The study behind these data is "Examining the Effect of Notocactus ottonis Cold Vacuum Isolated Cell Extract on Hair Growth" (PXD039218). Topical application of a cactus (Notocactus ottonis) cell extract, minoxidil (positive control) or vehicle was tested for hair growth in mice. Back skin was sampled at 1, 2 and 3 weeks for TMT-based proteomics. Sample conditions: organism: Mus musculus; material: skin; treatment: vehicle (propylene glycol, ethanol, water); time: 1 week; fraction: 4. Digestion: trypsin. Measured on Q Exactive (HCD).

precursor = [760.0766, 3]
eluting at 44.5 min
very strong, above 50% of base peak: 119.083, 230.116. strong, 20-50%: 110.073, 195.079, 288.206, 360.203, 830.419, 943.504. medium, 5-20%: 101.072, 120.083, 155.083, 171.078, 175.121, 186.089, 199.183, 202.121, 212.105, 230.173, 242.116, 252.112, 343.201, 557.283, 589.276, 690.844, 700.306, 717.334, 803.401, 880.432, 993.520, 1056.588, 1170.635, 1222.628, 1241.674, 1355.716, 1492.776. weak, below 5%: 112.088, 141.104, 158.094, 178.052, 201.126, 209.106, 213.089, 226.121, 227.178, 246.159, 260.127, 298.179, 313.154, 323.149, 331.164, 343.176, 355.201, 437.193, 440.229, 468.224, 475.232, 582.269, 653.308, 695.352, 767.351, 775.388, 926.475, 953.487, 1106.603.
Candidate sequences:
  TQIISATAHNANIILQNDNAR (almost certain)
PTMs: none; Calculated monoisotopic mass: 2277.1826 Da; Error: +11.1 ppm; Explained intensity: 67%; Backbone bonds with an ion: 15 of 20; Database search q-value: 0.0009; Residues whose order the peaks leave open: T1-Q2, I4-A8
Annotated peaks: 230.12 is b2 | 830.42 is y7 | 110.07 is imm H | 360.20 is y3 | 943.50 is y8 | 175.12 is y1 | 717.33 is y6 | 343.20 is b3 | 1355.72 is y12 | 1241.67 is y11 | 1170.64 is y10 | 589.28 is y5 | 252.11 is int(HN) | 199.18 is int(II-CO) | 1056.59 is y9 | 212.11 is b2-H2O | 242.12 is int(SAT-H2O) | 700.31 is y6-NH3 | 186.09 is int(NA) | 101.07 is imm Q | 202.12 is a2 | 1222.63 is b12 | 1492.78 is y13 | 227.18 is int(II) | 437.19 is int(HNAN) | 323.15 is int(AHN) | 209.11 is int(AH) | 246.16 is y2 | 158.09 is y1-NH3 | 343.18 is y3-NH3 | 475.23 is y4 | 926.48 is y8-NH3 | 201.13 is int(IS) | 260.13 is int(SAT) | 213.09 is b2-NH3 | 112.09 is imm R-NH3 | 331.16 is int(SATA)